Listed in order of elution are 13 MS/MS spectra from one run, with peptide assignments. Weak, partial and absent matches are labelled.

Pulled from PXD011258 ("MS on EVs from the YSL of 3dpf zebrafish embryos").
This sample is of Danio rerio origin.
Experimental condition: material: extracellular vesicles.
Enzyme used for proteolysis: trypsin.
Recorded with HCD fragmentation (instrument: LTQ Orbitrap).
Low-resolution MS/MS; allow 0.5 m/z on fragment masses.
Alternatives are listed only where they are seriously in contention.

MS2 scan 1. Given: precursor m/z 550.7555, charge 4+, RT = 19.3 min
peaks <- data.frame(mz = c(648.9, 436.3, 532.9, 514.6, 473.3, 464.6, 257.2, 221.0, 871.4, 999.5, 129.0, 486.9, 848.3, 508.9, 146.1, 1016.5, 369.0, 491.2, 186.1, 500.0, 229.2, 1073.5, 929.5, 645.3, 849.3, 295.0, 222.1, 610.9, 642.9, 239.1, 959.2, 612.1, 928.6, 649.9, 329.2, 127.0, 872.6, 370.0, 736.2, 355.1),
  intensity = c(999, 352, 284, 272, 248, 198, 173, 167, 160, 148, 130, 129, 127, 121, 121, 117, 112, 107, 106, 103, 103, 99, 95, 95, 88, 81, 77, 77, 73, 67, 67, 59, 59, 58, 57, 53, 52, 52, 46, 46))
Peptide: AGQP(+15.99)GYRGDEGPAGPEGDKGP(+15.99)R (0.20); AGQPGYRGDEGP(+15.99)AGPEGDKGP(+15.99)R (0.05); AGQP(+15.99)GYRGDEGPAGP(+15.99)EGDKGPR (0.05)
Localization is not certain.
Ion assignments for the leading candidate: 129.0 -> b2; 229.2 -> a3; 239.1 -> b3-H2O; 257.2 -> b3; 436.3 -> y8++; 473.3 -> y4; 645.3 -> y6; 648.9 -> y19+++; 871.4 -> y8; 872.6 -> y8 isotope; 999.5 -> y10

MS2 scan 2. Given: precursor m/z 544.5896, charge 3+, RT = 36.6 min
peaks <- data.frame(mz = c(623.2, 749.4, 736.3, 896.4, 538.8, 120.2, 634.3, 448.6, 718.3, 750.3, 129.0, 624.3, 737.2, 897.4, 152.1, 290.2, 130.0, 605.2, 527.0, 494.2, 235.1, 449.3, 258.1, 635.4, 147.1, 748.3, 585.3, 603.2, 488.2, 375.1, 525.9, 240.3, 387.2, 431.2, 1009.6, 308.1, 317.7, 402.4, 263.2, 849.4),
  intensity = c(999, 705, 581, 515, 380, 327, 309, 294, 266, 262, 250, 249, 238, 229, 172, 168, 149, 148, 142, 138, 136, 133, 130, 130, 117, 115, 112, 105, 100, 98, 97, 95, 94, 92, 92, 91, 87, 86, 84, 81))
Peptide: (+42.01)-HQEGEIFDTEKEK (0.90)
Ion assignments: 120.2 -> imm F; 129.0 -> y1-H2O; 147.1 -> y1; 152.1 -> a1; 258.1 -> y2-H2O; 308.1 -> b2; 317.7 -> y5++; 375.1 -> y6++; 387.2 -> y3-NH3; 448.6 -> y7++; 494.2 -> b4; 538.8 -> prec-H2O+++; 605.2 -> b5-H2O; 623.2 -> b5; 624.3 -> b5 isotope; 634.3 -> y5; 635.4 -> y5 isotope; 736.3 -> b6; 737.2 -> b6 isotope; 749.4 -> y6; 750.3 -> y6 isotope; 896.4 -> y7; 897.4 -> y7 isotope; 1009.6 -> y8

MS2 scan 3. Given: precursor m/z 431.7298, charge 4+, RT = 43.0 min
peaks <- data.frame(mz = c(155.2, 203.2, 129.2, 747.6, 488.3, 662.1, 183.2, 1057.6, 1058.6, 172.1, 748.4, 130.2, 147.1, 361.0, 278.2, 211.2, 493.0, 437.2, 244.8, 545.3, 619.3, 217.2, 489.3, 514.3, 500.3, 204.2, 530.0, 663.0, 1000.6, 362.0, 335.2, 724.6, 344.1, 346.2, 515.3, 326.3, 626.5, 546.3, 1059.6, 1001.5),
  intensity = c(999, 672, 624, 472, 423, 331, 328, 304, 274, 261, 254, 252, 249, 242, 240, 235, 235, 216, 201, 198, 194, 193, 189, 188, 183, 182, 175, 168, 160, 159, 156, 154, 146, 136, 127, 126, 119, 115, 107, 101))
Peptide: VMGNAGHPSSLK(+57.02)PIMK (0.40); VMGNAGH(+57.02)PSSLKPIMK (0.25)
Localization is not certain.
Ion assignments for the leading candidate: 129.2 -> y1-H2O; 147.1 -> y1; 203.2 -> a2; 244.8 -> y4++; 278.2 -> y2; 437.2 -> y7++; 488.3 -> y4; 489.3 -> y4 isotope; 626.5 -> y11++; 662.1 -> y12++; 747.6 -> y14++; 1057.6 -> y9

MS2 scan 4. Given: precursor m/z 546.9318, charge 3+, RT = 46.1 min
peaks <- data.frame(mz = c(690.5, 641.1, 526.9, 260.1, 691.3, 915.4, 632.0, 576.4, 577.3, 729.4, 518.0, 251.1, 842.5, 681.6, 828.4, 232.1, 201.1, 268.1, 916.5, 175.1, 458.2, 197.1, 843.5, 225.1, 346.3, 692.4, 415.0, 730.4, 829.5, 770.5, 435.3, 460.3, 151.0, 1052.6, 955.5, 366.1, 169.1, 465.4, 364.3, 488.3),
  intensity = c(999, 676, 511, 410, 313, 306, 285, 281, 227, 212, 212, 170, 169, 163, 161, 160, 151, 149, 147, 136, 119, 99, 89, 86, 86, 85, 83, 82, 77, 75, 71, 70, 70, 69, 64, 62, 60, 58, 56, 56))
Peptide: (+42.01)-GC(+57.02)VEVHSHNAAFIR (0.80)
Ion assignments: 175.1 -> y1; 232.1 -> a2; 260.1 -> b2; 346.3 -> y6++; 415.0 -> y7++; 435.3 -> y3; 458.2 -> y8++; 526.9 -> y9++; 576.4 -> y10++; 577.3 -> y5; 632.0 -> y11-H2O++; 641.1 -> y11++; 690.5 -> y12++; 691.3 -> y6; 692.4 -> y6 isotope; 770.5 -> y13++; 828.4 -> y7; 829.5 -> y7 isotope; 915.4 -> y8; 916.5 -> y8 isotope; 1052.6 -> y9

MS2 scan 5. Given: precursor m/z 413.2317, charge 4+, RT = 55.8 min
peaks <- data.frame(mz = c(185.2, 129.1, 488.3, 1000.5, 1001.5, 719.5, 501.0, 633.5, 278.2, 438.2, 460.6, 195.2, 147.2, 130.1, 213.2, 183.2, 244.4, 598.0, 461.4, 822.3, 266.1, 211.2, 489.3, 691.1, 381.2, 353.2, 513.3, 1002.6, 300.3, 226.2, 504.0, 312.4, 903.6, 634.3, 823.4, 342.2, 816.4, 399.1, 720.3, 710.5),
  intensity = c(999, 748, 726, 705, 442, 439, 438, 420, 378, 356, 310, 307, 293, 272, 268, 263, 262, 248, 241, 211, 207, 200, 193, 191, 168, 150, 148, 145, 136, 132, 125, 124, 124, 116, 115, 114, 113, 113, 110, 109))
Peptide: VLGN(+0.98)AGHPSSLKPIMK (0.95)
Ion assignments: 129.1 -> y1-H2O; 147.2 -> y1; 185.2 -> a2; 195.2 -> b2-H2O; 213.2 -> b2; 278.2 -> y2; 399.1 -> y11+++; 438.2 -> b5-H2O; 488.3 -> y4; 489.3 -> y4 isotope; 501.0 -> y9++; 513.3 -> b6; 598.0 -> y11++; 633.5 -> y12++; 691.1 -> y13++; 710.5 -> y14-H2O++; 719.5 -> y14++; 816.4 -> y7 or b9-H2O; 903.6 -> y8; 1000.5 -> y9; 1001.5 -> y9 isotope

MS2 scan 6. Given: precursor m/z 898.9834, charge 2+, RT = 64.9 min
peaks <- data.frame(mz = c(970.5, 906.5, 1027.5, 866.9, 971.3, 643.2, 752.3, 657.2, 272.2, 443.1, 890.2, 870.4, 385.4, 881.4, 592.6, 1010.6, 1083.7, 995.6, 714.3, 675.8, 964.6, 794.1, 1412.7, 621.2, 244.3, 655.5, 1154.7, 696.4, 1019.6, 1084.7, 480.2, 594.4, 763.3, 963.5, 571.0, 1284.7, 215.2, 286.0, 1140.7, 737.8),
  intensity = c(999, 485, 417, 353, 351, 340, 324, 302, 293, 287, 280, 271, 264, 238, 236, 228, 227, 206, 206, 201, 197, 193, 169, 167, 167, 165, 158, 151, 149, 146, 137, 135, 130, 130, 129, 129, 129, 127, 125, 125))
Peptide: unknown

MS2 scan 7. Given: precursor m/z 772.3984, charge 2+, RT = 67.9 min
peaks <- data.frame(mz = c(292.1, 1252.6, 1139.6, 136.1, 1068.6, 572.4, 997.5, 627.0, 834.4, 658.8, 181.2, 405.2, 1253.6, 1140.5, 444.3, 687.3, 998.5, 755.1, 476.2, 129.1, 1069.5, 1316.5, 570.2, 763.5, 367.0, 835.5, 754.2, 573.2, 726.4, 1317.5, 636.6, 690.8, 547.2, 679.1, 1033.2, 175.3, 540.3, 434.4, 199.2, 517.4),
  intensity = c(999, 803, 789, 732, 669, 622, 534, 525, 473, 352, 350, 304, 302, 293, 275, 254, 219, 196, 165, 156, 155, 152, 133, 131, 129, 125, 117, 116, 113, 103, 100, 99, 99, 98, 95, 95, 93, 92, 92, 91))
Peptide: YQLAAYFDKPTAR (0.99)
Ion assignments: 175.3 -> y1; 292.1 -> b2; 405.2 -> b3; 444.3 -> y4; 476.2 -> b4; 547.2 -> b5; 570.2 -> y10++; 572.4 -> y5; 573.2 -> y5 isotope; 627.0 -> y11++; 687.3 -> y6; 690.8 -> y12++; 763.5 -> prec-H2O++; 834.4 -> y7; 835.5 -> y7 isotope; 997.5 -> y8; 998.5 -> y8 isotope; 1068.6 -> y9; 1069.5 -> y9 isotope; 1139.6 -> y10; 1140.5 -> y10 isotope; 1252.6 -> y11; 1253.6 -> y11 isotope

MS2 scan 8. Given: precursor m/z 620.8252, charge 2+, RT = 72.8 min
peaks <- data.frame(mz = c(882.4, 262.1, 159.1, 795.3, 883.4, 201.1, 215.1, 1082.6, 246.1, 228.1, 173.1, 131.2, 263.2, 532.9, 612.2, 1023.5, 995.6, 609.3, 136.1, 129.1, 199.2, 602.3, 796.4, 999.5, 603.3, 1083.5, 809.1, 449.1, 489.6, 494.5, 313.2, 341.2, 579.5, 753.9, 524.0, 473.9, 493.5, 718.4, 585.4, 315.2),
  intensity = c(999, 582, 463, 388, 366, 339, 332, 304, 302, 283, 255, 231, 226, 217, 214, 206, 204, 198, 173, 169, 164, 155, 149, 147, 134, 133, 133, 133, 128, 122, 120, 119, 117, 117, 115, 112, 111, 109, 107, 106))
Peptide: SASLSSVDFISK (0.99)
Ion assignments: 129.1 -> y1-H2O; 131.2 -> a2; 159.1 -> b2; 228.1 -> b3-H2O; 246.1 -> b3; 341.2 -> b4-H2O; 532.9 -> y10-H2O++; 609.3 -> y5; 795.3 -> y7; 796.4 -> y7 isotope; 882.4 -> y8; 883.4 -> y8 isotope; 995.6 -> y9; 1082.6 -> y10; 1083.5 -> y10 isotope

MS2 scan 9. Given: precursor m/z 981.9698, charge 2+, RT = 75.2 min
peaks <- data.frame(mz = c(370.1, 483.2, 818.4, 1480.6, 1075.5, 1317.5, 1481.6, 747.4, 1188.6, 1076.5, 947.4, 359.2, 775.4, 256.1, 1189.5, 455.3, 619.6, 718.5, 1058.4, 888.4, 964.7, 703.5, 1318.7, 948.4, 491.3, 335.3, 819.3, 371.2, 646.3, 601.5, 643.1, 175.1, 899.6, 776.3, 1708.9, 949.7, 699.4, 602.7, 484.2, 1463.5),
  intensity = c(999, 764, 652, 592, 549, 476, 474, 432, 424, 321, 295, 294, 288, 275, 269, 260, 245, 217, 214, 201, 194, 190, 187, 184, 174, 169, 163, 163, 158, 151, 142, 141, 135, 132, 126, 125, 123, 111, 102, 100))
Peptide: (+26.02)-TQNIYELQEAGAQGVC(+57.02)R (0.90)
Ion assignments: 175.1 -> y1; 256.1 -> b2; 335.3 -> y2; 370.1 -> b3; 371.2 -> b3 isotope; 455.3 -> a4; 483.2 -> b4; 484.2 -> b4 isotope; 491.3 -> y4; 646.3 -> b5; 747.4 -> y7; 775.4 -> b6; 776.3 -> b6 isotope; 818.4 -> y8; 819.3 -> y8 isotope; 888.4 -> b7; 947.4 -> y9; 948.4 -> y9 isotope; 1058.4 -> y10-NH3; 1075.5 -> y10; 1076.5 -> y10 isotope; 1188.6 -> y11; 1189.5 -> y11 isotope; 1317.5 -> y12; 1318.7 -> y12 isotope; 1480.6 -> y13; 1481.6 -> y13 isotope

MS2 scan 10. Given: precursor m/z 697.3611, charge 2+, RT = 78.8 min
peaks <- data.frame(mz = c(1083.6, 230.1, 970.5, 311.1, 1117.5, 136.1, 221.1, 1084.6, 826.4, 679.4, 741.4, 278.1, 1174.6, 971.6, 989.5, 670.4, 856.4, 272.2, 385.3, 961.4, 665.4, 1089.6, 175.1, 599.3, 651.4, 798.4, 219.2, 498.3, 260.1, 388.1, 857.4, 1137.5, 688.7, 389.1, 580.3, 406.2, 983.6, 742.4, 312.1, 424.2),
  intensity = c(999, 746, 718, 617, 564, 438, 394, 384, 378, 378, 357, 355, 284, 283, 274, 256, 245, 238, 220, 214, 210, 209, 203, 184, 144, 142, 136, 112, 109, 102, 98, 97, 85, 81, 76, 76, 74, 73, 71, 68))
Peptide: YM(+15.99)INDAATILPR (0.99)
Ion assignments: 175.1 -> y1; 272.2 -> y2; 311.1 -> b2; 385.3 -> y3; 406.2 -> b3-H2O; 424.2 -> b3; 498.3 -> y4; 599.3 -> y5; 670.4 -> y6; 688.7 -> prec-H2O++; 741.4 -> y7; 742.4 -> y7 isotope; 856.4 -> y8; 857.4 -> y8 isotope; 970.5 -> y9; 971.6 -> y9 isotope; 1083.6 -> y10; 1084.6 -> y10 isotope

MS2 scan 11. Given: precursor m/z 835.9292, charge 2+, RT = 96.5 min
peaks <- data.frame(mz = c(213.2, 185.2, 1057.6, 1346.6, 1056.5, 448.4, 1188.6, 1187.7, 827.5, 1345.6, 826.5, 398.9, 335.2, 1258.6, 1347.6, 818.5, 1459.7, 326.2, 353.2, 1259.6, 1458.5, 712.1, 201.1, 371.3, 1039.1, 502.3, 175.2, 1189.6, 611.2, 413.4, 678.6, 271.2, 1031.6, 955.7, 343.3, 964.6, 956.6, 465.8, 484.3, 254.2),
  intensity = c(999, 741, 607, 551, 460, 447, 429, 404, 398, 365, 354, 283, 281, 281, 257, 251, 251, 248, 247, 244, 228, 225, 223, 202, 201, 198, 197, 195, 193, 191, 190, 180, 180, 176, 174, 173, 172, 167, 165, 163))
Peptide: VLLSAMTENTYLM(+57.02)K (0.70); VLLSAMTENTYLMK(+57.02) (0.05)
Localization is not certain.
Ion assignments for the leading candidate: 185.2 -> a2; 213.2 -> b2; 326.2 -> b3; 335.2 -> y2; 413.4 -> b4; 448.4 -> y3; 484.3 -> b5; 611.2 -> y4; 826.5 -> y6; 955.7 -> y7; 1056.5 -> y8; 1187.7 -> y9; 1258.6 -> y10; 1259.6 -> y10 isotope; 1345.6 -> y11

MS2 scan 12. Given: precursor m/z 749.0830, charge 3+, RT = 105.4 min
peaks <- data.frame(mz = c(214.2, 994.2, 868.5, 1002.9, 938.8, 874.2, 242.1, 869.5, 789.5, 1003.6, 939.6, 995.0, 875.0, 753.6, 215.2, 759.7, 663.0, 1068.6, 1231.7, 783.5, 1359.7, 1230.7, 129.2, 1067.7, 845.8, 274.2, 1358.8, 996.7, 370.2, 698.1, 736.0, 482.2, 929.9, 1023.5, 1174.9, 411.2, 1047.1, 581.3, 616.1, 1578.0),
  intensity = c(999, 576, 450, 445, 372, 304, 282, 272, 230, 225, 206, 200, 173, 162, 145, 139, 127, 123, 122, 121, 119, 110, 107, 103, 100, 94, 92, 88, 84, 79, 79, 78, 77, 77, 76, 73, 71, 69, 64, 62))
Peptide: (+57.02)-ALQEGIAFQYAKPLLAAEVR (0.65)
Ion assignments: 129.2 -> b1; 214.2 -> a2; 242.1 -> b2; 274.2 -> y2; 370.2 -> b3; 411.2 -> y11+++; 482.2 -> b4-NH3; 616.1 -> y11++; 663.0 -> y18-H2O+++ or y18-NH3+++; 753.6 -> y13++; 845.8 -> y15++; 868.5 -> y8; 874.2 -> y16++; 938.8 -> y17++; 996.7 -> y9; 1002.9 -> y18++; 1067.7 -> y10; 1230.7 -> y11; 1231.7 -> b11-H2O; 1358.8 -> y12; 1359.7 -> b12-H2O

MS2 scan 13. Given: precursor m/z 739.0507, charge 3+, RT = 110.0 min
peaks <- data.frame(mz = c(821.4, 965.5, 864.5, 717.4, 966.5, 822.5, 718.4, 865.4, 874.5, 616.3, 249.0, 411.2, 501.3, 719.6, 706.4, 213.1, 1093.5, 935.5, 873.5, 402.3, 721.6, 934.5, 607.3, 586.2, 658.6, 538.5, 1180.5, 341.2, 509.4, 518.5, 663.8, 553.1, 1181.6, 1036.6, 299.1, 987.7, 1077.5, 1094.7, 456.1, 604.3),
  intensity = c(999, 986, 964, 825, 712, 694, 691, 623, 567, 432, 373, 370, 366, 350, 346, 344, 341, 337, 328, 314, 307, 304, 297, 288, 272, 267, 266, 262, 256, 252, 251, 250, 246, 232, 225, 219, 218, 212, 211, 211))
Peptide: (+42.01)-SHILNVDITSQTFTDVNLR (0.85)
Ion assignments: 402.3 -> y3; 411.2 -> b7++; 501.3 -> y4; 509.4 -> b9-H2O++; 518.5 -> b9++; 538.5 -> y9-H2O++; 553.1 -> b10-H2O++ or b10-NH3++; 607.3 -> b5; 616.3 -> y5; 706.4 -> b6; 717.4 -> y6; 821.4 -> b7; 864.5 -> y7; 865.4 -> y7 isotope; 934.5 -> b8; 965.5 -> y8; 966.5 -> y8 isotope; 1093.5 -> y9; 1094.7 -> y9 isotope; 1180.5 -> y10; 1181.6 -> y10 isotope